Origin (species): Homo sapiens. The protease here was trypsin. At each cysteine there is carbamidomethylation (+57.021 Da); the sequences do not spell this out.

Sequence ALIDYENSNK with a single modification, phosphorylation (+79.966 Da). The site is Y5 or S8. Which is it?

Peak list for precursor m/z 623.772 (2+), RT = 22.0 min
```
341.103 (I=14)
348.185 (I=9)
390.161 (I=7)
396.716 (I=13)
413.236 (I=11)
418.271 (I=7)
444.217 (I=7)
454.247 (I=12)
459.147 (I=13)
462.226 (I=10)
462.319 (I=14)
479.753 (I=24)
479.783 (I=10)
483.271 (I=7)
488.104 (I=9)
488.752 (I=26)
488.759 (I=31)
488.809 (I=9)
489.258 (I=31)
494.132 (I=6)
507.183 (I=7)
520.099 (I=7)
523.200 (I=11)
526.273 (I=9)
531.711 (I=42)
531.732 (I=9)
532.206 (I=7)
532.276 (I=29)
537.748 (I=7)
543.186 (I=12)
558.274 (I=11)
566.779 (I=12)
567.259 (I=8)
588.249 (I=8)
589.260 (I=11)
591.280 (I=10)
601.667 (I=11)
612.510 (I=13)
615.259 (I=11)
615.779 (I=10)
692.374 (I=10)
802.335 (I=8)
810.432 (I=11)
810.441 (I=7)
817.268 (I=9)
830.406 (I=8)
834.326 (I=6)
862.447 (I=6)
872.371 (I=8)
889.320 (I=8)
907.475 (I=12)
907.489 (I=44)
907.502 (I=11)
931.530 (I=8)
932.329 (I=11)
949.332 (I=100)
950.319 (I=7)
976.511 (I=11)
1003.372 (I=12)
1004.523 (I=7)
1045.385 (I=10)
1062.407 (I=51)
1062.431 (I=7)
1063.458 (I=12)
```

There is a fit between y3+ at 348.185 and y4+ at 462.226 and Y5, and none between y3+ at 348.185 and y4+ at 462.226 and S8. It sits on Y5: ALIDY[+79.9663]ENSNK.

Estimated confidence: almost certain, 99%
Interpreted peaks:
  348.185 y3+
  413.236 b4+
  444.217 y4-H2O+
  462.226 y4+
  488.104 DY[+79.9663]E internal
  523.200 y8-NH3++
  531.711 y8++
  588.249 y9++
  615.259 parent-NH3++
  817.268 y6-NH3+
  949.332 y7+
  1045.385 y8-NH3+
  1062.407 y8+